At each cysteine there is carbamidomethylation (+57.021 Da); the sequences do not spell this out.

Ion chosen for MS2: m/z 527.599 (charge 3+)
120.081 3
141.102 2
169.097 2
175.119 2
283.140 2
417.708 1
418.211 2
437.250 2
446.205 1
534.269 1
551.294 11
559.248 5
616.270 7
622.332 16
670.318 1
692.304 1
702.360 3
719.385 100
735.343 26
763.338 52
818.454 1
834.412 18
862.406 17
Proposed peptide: ADRTDGFVPANYVR (secure)
Mods: none
Formula: C69H105N21O22
Monoisotopic mass: 1579.7743 Da
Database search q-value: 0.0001
Measured neutral mass: 1579.775 Da
Ion assignments:
m/z 120.08: imm F
m/z 141.10: int PA-CO
m/z 169.10: int PA
m/z 175.12: y(1)
m/z 283.14: int PAN
m/z 437.25: y(3)
m/z 446.21: int PANY
m/z 534.27: y(4)-NH3
m/z 551.29: y(4)
m/z 559.25: b(5)
m/z 616.27: b(6)
m/z 622.33: y(5)
m/z 702.36: y(6)-NH3
m/z 719.39: y(6)
m/z 735.34: a(7)
m/z 763.34: b(7)
m/z 818.45: y(7)
m/z 834.41: a(8)
m/z 862.41: b(8)

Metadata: Species in the dataset: Spodoptera frugiperda and Trichoplusia ni. Sample conditions: strain: High Five; material: cells; extract: tryptic peptides, high pH reversed-phase prefractionated; method: MaxQuant Andromeda peak list, HCD FTMS. The peptides result from digestion with trypsin. Fragment peaks have been charge-reduced to 1+ wherever their charge could be determined.